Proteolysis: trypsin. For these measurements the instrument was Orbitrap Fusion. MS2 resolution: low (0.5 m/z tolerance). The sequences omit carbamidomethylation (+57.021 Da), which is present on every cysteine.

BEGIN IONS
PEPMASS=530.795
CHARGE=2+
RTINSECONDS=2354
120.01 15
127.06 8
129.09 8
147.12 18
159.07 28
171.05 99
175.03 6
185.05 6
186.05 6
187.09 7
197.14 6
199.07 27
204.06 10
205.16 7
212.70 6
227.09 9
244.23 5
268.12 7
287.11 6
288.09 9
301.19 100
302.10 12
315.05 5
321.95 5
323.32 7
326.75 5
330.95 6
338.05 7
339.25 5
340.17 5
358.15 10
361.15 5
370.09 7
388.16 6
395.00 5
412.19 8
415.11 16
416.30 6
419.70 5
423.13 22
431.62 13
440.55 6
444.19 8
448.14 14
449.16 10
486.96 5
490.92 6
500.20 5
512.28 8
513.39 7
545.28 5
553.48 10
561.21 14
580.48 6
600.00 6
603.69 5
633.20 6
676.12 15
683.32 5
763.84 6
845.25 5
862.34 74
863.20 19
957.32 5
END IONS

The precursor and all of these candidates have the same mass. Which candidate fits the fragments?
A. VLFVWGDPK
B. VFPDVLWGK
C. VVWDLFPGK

C. Matching b and y ions: 5 for A, 3 for B and 10 for C.

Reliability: high
Interpreted peaks: y1 +K at 147.12 | y2 +G at 204.06 | y3 +P at 301.19 | y4 +F at 448.14 | y5 +L at 561.21 | y7 +WD at 862.34 | y7^2 at 431.62 | b2 +VV at 199.07 | b4 +WD at 500.20 | y1-H2O at 129.09 | y2-H2O at 186.05 | y2-NH3 at 187.09 | y7-NH3 at 845.25 | a2 at 171.05 | immonium F at 120.01 | immonium W at 159.07 | y7 13C at 863.20